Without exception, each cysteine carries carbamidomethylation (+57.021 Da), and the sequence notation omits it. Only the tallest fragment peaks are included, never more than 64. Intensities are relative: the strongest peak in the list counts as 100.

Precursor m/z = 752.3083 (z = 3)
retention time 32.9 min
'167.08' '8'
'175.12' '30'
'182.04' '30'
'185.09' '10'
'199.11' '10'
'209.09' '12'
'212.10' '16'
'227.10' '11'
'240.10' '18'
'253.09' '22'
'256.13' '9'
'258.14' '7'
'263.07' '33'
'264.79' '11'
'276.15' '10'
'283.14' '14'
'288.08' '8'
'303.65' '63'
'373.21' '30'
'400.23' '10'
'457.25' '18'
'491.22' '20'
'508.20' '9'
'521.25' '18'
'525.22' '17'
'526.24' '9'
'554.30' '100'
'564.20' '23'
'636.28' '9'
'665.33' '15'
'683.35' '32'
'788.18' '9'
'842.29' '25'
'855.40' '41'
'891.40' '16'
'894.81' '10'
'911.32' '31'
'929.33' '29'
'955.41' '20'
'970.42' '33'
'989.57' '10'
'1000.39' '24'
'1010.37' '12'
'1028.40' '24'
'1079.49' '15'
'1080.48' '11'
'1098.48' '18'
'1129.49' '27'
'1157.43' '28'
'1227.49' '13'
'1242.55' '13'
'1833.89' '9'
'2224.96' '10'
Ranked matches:
1) M[Dioxidation]REDYDSVEQDGDEPGPQR (0.85)
Modified residues: dioxidation on M1; Calculated mass: 2253.9080 Da; Bond coverage: 12 of 18; Species: Homo sapiens
What each peak is: 175.12 y1; 400.23 y3; 457.25 y4; 554.30 y5; 683.35 y6; 855.40 y8; 970.42 y9; 1098.48 y10; 564.20 b4; 842.29 b6; 929.33 b7; 1028.40 b8; 1157.43 b9; 665.33 y6-H2O; 1080.48 y10-H2O; 911.32 b7-H2O; 1010.37 b8-H2O; 199.11 int. EP-CO; 209.09 int. EP-H2O; 227.10 int. EP; 283.14 int. GPQ; 288.08 int. DGD

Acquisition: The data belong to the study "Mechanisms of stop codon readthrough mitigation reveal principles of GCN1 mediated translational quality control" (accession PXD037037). Species in the dataset: Caenorhabditis elegans and Homo sapiens. The proteins were cleaved with trypsin. Peptides were fragmented with HCD and the spectra were recorded on Q Exactive HF.